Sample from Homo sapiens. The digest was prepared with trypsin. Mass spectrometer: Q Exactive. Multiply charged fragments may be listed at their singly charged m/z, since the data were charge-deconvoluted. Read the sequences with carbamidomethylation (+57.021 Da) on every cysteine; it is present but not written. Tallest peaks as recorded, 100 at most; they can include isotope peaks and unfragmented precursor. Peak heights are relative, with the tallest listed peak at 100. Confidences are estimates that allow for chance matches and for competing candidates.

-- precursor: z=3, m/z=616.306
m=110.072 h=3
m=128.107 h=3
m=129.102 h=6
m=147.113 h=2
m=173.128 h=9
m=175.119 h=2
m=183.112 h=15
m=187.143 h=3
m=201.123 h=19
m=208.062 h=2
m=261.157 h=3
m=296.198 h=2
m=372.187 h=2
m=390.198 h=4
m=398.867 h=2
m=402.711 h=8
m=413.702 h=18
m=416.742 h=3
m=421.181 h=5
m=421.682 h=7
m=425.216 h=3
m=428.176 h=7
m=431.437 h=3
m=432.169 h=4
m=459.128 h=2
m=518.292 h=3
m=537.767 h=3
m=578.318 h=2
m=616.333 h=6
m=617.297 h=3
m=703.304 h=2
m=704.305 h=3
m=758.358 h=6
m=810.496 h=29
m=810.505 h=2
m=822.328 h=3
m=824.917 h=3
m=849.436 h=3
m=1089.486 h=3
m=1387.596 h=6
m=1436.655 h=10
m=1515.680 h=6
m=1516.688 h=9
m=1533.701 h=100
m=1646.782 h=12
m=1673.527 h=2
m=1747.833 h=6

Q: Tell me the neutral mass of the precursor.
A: That works out to 1845.896 Da: (m/z − 1.00728) × 3.

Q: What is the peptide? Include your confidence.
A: VTIPSQDQEHGHKENK
Conf.: 0.99

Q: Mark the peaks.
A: 110.072 = imm. H, 129.102 = y1-H2O, 147.113 = y1, 173.128 = a2, 183.112 = b2-H2O, 201.123 = b2, 261.157 = y2, 296.198 = b3-H2O, 372.187 = y3-H2O, 390.198 = y3, 425.216 = y7++, 428.176 = internal PSQD, 518.292 = y4, 758.358 = y13-H2O++, 849.436 = y7, 1436.655 = y12, 1515.680 = y13-H2O, 1516.688 = y13-NH3, 1533.701 = y13, 1646.782 = y14, 1747.833 = y15